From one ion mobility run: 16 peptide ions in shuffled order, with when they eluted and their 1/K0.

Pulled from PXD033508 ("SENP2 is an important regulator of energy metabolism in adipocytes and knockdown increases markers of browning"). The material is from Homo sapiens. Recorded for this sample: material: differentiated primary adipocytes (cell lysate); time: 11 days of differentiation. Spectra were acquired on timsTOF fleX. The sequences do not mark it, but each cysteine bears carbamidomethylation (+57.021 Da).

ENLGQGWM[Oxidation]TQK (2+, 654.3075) RT 16.0 min; 1/K0 = 0.914
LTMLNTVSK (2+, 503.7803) RT 19.8 min; 1/K0 = 0.824
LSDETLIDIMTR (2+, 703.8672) RT 64.0 min; 1/K0 = 0.963
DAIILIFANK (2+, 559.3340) RT 61.2 min; 1/K0 = 0.889
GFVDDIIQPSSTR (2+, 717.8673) RT 39.9 min; 1/K0 = 0.976
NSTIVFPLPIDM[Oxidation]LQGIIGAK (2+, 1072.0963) RT 79.6 min; 1/K0 = 1.203
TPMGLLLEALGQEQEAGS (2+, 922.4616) RT 80.4 min; 1/K0 = 1.095
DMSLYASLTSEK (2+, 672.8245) RT 44.0 min; 1/K0 = 0.946
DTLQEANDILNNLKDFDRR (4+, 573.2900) RT 70.6 min; 1/K0 = 0.820
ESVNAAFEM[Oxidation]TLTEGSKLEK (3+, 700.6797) RT 47.2 min; 1/K0 = 0.932
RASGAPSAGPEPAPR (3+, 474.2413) RT 4.8 min; 1/K0 = 0.730
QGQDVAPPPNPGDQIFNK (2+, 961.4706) RT 29.5 min; 1/K0 = 1.084
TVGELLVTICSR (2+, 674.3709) RT 49.2 min; 1/K0 = 0.953
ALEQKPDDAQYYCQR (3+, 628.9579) RT 8.4 min; 1/K0 = 0.851
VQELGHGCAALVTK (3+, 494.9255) RT 10.8 min; 1/K0 = 0.825
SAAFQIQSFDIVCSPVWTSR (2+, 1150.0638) RT 72.7 min; 1/K0 = 1.213